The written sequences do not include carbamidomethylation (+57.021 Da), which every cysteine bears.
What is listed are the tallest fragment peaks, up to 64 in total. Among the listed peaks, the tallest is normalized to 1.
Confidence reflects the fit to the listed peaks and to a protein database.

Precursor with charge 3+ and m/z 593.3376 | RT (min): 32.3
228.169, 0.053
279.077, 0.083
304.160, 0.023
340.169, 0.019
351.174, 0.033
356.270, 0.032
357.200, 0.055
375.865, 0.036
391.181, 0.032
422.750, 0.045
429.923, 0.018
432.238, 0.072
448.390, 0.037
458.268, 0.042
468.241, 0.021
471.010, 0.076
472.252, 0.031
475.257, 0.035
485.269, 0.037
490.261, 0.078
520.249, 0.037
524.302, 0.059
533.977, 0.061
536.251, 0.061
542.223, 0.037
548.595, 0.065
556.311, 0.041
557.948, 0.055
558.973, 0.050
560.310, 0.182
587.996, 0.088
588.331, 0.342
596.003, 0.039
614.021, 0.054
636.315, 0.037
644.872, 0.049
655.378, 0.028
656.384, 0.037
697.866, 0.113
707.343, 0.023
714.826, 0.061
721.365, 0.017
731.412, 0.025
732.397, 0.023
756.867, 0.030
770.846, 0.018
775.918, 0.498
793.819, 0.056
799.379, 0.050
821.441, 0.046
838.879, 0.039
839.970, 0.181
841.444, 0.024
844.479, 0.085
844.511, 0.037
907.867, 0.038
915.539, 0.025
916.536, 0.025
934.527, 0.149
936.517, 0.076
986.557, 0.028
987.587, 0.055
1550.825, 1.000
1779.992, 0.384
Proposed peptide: VKGVEAAHAALQIVSER
Probability: 99%
Lower-ranked matches: -
Mods: none
Formula: C77H132N24O24
Monoisotopic mass: 1776.9846 Da
Mass error: +3.6 ppm
Intensity explained: 62%
Order not fixed by the main ion series: G3-V4, E5-A7, V14-S15, E16-R17
Peaks accounted for:
y2: 304.160
y4: 490.261
y6: 731.412
y7: 844.479
y7 2+: 422.750
y8: 915.539
y8 2+: 458.268
y9: 986.557
y13 2+: 697.866
y15: 1550.825
y15 2+: 775.918
y16 2+: 839.970
y16 3+: 560.310
b2: 228.169
b7: 655.378
b9 2+: 432.238
b10: 934.527
b11 2+: 524.302
b12 2+: 588.331
b13 2+: 644.872
y4-H2O: 472.252
y6-H2O 2+: 357.200
y9-NH3 2+: 485.269
AAHA internal: 351.174
y8 isotope: 916.536

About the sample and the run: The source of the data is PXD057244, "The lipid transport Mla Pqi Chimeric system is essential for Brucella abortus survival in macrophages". Source organism: Brucella abortus. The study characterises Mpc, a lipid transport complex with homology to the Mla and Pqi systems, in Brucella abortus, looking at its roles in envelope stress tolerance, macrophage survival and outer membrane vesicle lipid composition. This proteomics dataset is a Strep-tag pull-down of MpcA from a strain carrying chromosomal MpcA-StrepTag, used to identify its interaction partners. Sample details: material: cell lysate; extract: Strep-tag affinity pull-down of MpcA (MagStrep XT beads). The peptides come from proteins digested with trypsin. MS/MS acquired on timsTOF Pro.